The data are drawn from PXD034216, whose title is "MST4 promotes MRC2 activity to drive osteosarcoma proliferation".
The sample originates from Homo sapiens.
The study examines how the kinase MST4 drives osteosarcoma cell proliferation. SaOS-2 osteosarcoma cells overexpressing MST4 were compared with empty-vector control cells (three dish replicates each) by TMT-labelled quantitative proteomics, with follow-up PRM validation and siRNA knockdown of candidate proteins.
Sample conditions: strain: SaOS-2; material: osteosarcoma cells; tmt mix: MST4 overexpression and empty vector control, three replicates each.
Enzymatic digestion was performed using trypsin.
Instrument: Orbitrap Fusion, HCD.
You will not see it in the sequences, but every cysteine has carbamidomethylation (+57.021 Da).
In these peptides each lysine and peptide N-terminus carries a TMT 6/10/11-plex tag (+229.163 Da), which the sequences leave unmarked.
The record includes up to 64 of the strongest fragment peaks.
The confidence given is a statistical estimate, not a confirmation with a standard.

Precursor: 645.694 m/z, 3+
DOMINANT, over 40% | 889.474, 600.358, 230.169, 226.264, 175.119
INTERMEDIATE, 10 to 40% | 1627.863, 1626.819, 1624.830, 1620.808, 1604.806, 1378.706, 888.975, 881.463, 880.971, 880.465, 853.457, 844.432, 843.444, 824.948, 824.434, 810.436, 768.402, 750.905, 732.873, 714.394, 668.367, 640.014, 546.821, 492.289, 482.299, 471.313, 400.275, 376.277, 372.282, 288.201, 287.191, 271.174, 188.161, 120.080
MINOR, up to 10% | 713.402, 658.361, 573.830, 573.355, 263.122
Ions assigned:
230.169: tag ion
175.119: y1
600.358: b4
471.313: b3
482.299: y6^2+
400.275: b2
880.971: b12^2+
287.191: b1
668.367: y9^2+
750.905: b10^2+
714.394: b5
843.444: b6
546.821: y7^2+
372.282: a2
120.080: imm(F)
824.948: y12^2+
824.434: b11^2+
492.289: y4
271.174: y2-NH3
768.402: y11^2+
640.014: precursor-NH3^3+
288.201: y2
732.873: y10^2+
713.402: b9-H2O^2+
First choice: GLAENEENKGFLR
Certainty: 99%
Also possible: none in contention
PTMs: only the fixed ones
Formula: C79[13C]8H141N21[15N]2O26
Share of listed intensity explained: 58%
Backbone bonds with an ion: 11 of 12
Protein match: Membralin (TMEM259, Q4ZIN3)
Protein's organism: Homo sapiens
Observed mass: 1934.060 Da
Order not shown by the fragments: N8-K9